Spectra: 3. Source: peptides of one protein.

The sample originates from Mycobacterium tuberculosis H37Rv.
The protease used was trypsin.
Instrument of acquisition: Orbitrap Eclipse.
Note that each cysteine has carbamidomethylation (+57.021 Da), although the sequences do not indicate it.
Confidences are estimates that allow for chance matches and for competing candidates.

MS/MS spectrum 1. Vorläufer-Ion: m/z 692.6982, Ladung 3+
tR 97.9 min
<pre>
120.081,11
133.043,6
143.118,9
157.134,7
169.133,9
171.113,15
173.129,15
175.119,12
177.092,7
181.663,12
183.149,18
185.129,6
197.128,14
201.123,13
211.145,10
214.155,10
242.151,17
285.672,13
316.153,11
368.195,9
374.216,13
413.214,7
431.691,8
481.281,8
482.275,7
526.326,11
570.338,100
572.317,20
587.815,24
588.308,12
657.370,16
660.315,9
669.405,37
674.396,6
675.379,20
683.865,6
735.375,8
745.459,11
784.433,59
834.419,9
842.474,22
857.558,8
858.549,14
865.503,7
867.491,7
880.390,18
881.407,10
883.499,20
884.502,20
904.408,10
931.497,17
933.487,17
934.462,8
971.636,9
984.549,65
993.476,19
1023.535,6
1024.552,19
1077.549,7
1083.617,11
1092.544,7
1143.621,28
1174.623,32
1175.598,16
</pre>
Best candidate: VAAAGFDTM(ox)LVTVDVPVAGAR (0.99)
Fragment annotation:
120.081	imm F
143.118	a(2)
169.133	int(VP-CO)
171.113	b(2)
173.129	int(VT-CO)
175.119	y(1)
197.128	int(VP)
201.123	int(VT)
214.155	a(3)
242.151	b(3)
285.672	y(6)++
316.153	int(TVD)
374.216	y(4)
570.338	y(6)
669.405	y(7)
784.433	y(8)
880.390	b(9)
883.499	y(9)
884.502	y(9) 13C
984.549	y(10)
993.476	b(10)
1083.617	y(11)
1092.544	b(11)
Probably co-isolated: RGPDFSPM(ox)LEPVFGADGLR/3 at m/z 693.01, with y(6) 588.308, b(6) 660.315, y(7) 735.375, y(9) 931.497

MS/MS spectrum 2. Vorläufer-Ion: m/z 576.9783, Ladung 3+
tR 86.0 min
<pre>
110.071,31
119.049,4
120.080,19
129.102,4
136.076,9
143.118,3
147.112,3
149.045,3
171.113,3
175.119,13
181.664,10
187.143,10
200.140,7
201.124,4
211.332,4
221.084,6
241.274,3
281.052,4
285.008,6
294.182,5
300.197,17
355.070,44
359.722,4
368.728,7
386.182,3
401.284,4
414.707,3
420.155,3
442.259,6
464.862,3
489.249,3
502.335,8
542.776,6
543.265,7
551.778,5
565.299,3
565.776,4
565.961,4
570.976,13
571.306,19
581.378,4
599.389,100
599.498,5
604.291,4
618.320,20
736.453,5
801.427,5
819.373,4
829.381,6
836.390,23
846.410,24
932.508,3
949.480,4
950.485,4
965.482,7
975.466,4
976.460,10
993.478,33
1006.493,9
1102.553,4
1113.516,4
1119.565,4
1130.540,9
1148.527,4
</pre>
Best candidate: QGFRDIEFHPTILR (0.99)
Fragment annotation:
110.071	imm H
120.080	imm F
175.119	y(1)
300.197	y(5)++
359.722	y(6)-H2O++
368.728	y(6)++
401.284	y(3)
414.707	b(7)-H2O++
442.259	y(7)++
489.249	b(4)
502.335	y(4)
565.776	b(9)++
570.976	p-H2O+++
571.306	p-NH3+++
581.378	y(5)-H2O
599.389	y(5)
604.291	b(5)
736.453	y(6)
829.381	b(7)-NH3
846.410	b(7)
965.482	a(8)
975.466	b(8)-H2O
976.460	b(8)-NH3
993.478	b(8)
1113.516	b(9)-NH3
1130.540	b(9)

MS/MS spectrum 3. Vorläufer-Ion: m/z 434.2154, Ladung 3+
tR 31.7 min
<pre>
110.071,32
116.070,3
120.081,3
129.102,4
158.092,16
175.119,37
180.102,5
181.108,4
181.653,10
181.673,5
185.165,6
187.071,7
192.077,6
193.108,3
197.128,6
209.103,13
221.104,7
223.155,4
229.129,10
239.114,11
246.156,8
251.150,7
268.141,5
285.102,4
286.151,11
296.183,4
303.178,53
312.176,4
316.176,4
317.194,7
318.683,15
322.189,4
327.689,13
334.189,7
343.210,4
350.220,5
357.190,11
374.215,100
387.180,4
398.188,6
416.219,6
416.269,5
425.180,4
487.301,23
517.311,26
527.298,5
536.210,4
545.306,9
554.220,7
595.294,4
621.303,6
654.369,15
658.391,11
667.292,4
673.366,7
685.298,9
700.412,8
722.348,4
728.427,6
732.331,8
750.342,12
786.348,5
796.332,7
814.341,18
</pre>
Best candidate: LM(ox)HTEGEIAGAR (0.99)
Fragment annotation:
110.071	imm H
158.092	y(1)-NH3
175.119	y(1)
187.071	int(EG)
197.128	b(2)-CH4SO
221.104	int(HT-H2O)
229.129	y(2)-NH3
239.114	int(HT)
246.156	y(2)
285.102	int(M(ox)H)
286.151	y(3)-NH3
303.178	y(3)
334.189	b(3)-CH4SO
357.190	y(4)-NH3
374.215	y(4)
398.188	b(3)
425.180	int(HTEG)
487.301	y(5)
621.303	b(6)-CH4SO
667.292	b(6)-H2O
673.366	y(7)
685.298	b(6)
750.342	b(7)-CH4SO
786.348	a(7)
796.332	b(7)-H2O
814.341	b(7)

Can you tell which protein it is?
Putative L-lactate dehydrogenase (lldD, P9WND5).

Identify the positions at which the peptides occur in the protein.
QGFRDIEFHPTILR (71-84), LMHTEGEIAGAR (114-125), VAAAGFDTMLVTVDVPVAGAR (176-196).

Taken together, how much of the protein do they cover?
Coverage by residue: 47 of 414 (11%).